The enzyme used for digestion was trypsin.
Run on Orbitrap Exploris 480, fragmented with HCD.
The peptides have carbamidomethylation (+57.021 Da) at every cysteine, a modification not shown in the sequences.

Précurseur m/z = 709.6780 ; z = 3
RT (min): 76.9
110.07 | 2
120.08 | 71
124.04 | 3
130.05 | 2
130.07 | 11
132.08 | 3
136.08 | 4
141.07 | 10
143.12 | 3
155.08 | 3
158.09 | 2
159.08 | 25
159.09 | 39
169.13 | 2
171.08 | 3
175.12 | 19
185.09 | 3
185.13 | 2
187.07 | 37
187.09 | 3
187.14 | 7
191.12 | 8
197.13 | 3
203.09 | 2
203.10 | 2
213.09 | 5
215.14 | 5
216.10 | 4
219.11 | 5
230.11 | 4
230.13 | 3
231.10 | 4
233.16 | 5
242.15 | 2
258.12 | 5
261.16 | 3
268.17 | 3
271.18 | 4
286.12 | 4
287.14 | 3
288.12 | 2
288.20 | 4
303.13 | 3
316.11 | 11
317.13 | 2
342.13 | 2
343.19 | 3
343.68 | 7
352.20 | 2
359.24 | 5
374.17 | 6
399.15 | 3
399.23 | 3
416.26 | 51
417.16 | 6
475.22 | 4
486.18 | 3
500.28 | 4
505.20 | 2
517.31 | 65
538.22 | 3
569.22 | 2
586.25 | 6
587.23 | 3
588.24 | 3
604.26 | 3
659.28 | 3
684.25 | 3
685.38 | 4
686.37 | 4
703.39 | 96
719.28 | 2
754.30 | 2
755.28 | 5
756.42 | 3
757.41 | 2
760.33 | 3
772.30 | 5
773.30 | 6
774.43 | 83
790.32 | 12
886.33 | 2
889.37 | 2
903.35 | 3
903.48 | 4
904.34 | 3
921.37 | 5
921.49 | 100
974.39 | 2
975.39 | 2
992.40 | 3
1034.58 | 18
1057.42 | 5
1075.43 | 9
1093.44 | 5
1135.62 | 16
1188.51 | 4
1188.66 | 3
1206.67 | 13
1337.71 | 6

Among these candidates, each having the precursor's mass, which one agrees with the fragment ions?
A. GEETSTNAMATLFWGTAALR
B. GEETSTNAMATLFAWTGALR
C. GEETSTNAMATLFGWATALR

(B)
Compare the matched b and y ions: 17 for A, 21 for B and 17 for C.

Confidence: near certain, 99%
Peak assignments: 120.08 -> imm. F, 158.09 -> y1-NH3, 159.08 -> a2, 159.09 -> imm. W, 175.12 -> y1, 185.13 -> AL internal, 187.07 -> b2, 187.14 -> TL-CO internal, 191.12 -> FA-CO internal, 197.13 -> TL-H2O internal, 203.09 -> AM internal, 203.10 -> ET-CO internal, 213.09 -> ET-H2O internal, 215.14 -> TL internal, 216.10 -> TN internal, 219.11 -> FA internal, 230.11 -> TGA internal, 230.13 -> AW-CO internal, 231.10 -> ET internal, 233.16 -> LF-CO internal, 242.15 -> GAL internal, 258.12 -> AW internal, 261.16 -> LF internal, 271.18 -> y2-NH3, 287.14 -> TNA internal, 288.12 -> a3, 288.20 -> y2, 303.13 -> STN internal, 316.11 -> b3, 317.13 -> NAM internal, 343.19 -> y6-H2O^2, 343.68 -> y6-NH3^2, 352.20 -> y6^2, 359.24 -> y3, 374.17 -> STNA internal, 399.15 -> b4-H2O, 399.23 -> y4-NH3, 416.26 -> y4, 417.16 -> b4, 486.18 -> b5-H2O, 500.28 -> y5-NH3, 517.31 -> y5, 587.23 -> b6-H2O, 685.38 -> y6-H2O, 686.37 -> y6-NH3, 703.39 -> y6, 719.28 -> b7, 756.42 -> y7-H2O, 772.30 -> b8-H2O, 773.30 -> b8-NH3, 774.43 -> y7, 790.32 -> b8, 903.35 -> b9-H2O, 903.48 -> y8-H2O, 904.34 -> b9-NH3, 921.37 -> b9, 921.49 -> y8, 974.39 -> b10-H2O, 975.39 -> b10-H2O+i, 992.40 -> b10, 1034.58 -> y9, 1075.43 -> b11-H2O, 1093.44 -> b11, 1135.62 -> y10, 1188.51 -> b12-H2O, 1188.66 -> y11-H2O, 1206.67 -> y11, 1337.71 -> y12